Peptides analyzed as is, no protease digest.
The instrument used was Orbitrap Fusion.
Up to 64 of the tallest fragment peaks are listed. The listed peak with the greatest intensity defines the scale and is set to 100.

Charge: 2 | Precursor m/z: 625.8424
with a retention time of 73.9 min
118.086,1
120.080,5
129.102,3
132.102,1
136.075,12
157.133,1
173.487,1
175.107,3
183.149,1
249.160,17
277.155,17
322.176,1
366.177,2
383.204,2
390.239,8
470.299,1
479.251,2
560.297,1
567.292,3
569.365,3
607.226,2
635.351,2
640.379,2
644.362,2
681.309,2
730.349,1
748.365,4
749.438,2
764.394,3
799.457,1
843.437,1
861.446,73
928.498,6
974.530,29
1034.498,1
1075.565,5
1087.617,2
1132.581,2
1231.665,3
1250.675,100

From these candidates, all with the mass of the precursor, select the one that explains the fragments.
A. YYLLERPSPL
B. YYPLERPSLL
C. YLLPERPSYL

C fits best.

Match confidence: firm, 99%
Peak identities: 1250.675 parent, 861.446 y7, 974.530 y8, 249.160 a2, 277.155 b2, 136.075 immonium Y, 390.239 b3, 764.394 y6, 567.292 int. PERPS, 383.204 int. PER, 479.251 y4, 1087.617 y9, 635.351 y5, 730.349 int. PERPSY, 843.437 y7-H2O, 560.297 b9++, 132.102 y1